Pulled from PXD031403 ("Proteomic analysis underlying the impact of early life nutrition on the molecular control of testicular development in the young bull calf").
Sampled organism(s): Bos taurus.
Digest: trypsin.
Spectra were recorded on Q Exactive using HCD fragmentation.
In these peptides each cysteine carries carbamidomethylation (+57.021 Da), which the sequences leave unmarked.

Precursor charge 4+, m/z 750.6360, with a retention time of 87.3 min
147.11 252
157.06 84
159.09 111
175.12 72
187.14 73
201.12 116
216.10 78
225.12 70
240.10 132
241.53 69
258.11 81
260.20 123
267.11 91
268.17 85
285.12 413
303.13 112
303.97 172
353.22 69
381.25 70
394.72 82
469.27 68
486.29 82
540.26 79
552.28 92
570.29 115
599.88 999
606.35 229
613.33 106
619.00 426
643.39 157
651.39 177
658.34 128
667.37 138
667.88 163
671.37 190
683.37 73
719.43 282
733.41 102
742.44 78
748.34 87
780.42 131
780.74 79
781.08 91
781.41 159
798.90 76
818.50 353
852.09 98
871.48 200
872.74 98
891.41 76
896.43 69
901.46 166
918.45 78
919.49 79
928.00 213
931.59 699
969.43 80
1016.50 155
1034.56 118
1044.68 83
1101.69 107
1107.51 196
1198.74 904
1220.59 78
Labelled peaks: 147.11 -> y1, 260.20 -> y2, 486.29 -> y4, 469.27 -> y8^2+, 667.37 -> y12^2+, 780.42 -> y14^2+, 928.00 -> y17^2+, 619.00 -> y17^3+, 780.74 -> y21^3+, 919.49 -> y17-NH3^2+, 159.09 -> immonium W, 667.88 -> y12^2+ iso1
Candidates:
1) WMLQTLNEEPPTPEPAVEPPRTPELK, high, 90%
Chemical formula: C135H211N33O42S
Calculated monoisotopic mass: 2998.5110 Da
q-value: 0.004
Taxon: Bos taurus
Neutral mass: 2998.515 Da